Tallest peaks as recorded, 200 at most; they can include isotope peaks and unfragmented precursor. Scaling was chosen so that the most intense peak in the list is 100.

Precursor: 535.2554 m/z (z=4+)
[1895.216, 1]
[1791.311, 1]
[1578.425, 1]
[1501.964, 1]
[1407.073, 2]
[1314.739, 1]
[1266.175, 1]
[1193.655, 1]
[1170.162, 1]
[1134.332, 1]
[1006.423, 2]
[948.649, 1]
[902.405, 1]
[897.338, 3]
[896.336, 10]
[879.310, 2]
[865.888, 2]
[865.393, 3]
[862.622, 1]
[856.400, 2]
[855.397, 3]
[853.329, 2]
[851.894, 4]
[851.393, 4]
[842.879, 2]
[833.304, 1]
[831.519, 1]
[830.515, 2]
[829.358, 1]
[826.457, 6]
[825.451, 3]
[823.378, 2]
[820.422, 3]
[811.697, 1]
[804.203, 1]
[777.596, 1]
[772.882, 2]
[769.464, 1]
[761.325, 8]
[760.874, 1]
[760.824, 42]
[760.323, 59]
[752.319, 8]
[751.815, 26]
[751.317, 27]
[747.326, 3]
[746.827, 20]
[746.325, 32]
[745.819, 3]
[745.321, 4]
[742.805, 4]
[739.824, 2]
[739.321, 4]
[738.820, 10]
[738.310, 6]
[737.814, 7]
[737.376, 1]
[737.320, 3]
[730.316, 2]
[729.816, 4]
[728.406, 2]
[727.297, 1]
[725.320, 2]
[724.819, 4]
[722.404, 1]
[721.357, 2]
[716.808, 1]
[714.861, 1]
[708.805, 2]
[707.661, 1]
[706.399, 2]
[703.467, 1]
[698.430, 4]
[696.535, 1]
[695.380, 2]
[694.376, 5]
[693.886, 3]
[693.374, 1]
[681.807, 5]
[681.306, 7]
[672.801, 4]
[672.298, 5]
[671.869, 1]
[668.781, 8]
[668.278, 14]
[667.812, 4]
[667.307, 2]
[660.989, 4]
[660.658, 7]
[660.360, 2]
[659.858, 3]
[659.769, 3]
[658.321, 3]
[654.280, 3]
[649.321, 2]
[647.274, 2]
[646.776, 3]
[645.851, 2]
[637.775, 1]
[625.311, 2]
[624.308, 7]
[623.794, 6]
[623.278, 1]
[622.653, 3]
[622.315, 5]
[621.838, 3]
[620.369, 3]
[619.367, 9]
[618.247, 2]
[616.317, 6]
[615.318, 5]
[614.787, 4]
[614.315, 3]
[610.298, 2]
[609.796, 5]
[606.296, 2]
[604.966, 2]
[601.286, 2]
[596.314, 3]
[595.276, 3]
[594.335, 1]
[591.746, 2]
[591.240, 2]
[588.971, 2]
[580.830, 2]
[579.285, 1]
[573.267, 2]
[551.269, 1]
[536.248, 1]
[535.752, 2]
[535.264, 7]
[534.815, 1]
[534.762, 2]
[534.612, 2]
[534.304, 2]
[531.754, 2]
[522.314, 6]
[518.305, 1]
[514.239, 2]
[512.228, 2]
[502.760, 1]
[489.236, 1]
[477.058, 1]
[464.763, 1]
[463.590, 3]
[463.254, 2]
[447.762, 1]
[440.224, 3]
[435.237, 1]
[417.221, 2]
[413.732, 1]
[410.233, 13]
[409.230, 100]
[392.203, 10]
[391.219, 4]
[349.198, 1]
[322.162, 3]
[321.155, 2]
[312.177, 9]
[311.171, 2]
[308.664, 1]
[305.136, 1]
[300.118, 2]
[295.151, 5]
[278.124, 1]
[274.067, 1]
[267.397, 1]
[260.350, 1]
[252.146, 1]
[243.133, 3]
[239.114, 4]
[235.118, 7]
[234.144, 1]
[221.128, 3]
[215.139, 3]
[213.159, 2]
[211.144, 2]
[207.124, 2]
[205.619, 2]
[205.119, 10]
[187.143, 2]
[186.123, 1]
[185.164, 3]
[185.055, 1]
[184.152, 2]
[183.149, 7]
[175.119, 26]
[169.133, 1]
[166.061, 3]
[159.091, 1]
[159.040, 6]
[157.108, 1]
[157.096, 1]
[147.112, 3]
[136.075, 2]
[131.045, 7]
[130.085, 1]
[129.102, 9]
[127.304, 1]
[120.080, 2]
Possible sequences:
- (+43.01)-DDTSRYDERPGPSPLPHR, probability 0.99
PTMs: carbamylation on the N-terminus
Formula: C89H136N30O32
Calculated monoisotopic mass: 2136.9937 Da
Precursor mass error: -0.6 ppm
Protein's organism: Homo sapiens
Neutral mass: 2136.992 Da
Order not shown by the fragments: T3-R5, Y6-D7, E8-R9, P10-G11
Peaks accounted for:
409.23,y3
760.32,b13++
760.82,b13++ iso1
751.32,b13-H2O++
751.82,b13-H2O++ iso1
175.12,y1
668.28,b11++
410.23,y3 iso1
392.20,y3-NH3
205.12,y3++
896.34,b7
312.18,y2
619.37,y5
668.78,b11++ iso1
761.33,b13++ iso2
752.32,b13-H2O++ iso2
235.12,int(PH)
183.15,int(PL-CO)
660.66,y17+++
131.05,a1
522.31,y4
159.04,b1
295.15,y2-NH3
622.32,y16+++
391.22,y3-H2O
660.99,y17+++ iso1
659.77,b11-NH3++
865.39,b15++
620.37,y5 iso1
897.34,b7 iso1
621.84,y11++
440.22,int(ERPG)
622.65,y16+++ iso1
211.14,int(PL)
706.40,y6
136.08,imm Y
618.25,b5
591.75,b9++ iso1
205.62,y3++ iso1
879.31,b7-NH3
865.89,b15++ iso1
207.12,int(PH-CO)
591.24,b9++
184.15,int(PL-CO) iso1
716.81,b12++
157.11,y1-H2O
274.07,b2

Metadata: Organism(s): Homo sapiens. Experimental condition: clinical group: histologically normal; time: fetal; material: testis; extract: basic reversed-phase peptide fractionation; method: basic reversed-phase fractionation, LTQ Orbitrap Elite; fraction: 11. The digest was prepared with trypsin. Method used for fragmentation: HCD.